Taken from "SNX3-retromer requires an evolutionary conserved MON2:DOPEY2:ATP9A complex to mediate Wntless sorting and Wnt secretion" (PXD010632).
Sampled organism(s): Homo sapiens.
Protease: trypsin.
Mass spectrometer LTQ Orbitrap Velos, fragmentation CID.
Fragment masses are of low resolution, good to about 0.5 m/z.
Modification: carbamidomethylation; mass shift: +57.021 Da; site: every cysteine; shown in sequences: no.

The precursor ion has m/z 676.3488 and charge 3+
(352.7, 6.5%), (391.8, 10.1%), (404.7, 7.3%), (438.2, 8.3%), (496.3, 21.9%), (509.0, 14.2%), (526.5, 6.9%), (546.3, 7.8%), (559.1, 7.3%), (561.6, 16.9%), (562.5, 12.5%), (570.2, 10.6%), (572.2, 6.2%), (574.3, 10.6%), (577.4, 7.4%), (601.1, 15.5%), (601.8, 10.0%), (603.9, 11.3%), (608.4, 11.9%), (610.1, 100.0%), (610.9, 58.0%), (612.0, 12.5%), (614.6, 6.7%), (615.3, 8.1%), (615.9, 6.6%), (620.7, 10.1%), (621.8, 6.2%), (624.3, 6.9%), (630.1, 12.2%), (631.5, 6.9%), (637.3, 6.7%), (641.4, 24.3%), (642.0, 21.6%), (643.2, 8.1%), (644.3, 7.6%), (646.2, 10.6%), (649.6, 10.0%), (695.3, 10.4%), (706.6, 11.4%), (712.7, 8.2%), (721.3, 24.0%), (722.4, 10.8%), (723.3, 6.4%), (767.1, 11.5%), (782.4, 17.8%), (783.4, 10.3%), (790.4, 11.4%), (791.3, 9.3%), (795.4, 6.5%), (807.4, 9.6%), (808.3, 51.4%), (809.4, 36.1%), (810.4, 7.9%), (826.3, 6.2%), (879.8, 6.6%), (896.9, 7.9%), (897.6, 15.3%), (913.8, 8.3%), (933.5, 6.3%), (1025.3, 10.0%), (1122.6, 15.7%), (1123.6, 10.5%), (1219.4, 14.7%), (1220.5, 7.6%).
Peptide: SR(+10)QNPQSPPQDSSVTSK(+8)R(+10)
Posterior probability: 99%
Runners-up: none found
PTMs: a heavy SILAC label on R2, a heavy SILAC label on K17 and a heavy SILAC label on R18; Calculated monoisotopic mass: 2026.0186 Da; Error: +2.9 ppm; Cleavages seen: 7 of 17; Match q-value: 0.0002; Precursor neutral mass: 2026.025 Da
Fragment annotation:
610.1  y11^2
808.3  b7
721.3  b6
496.3  b4
782.4  y7
1122.6  y10
608.4  y5
790.4  b7-H2O
722.4  b6 M+1
1123.6  y10 M+1
695.3  y6
783.4  y7 M+1
391.8  y7^2
615.3  b17^3 or b11-NH3^2
404.7  b7^2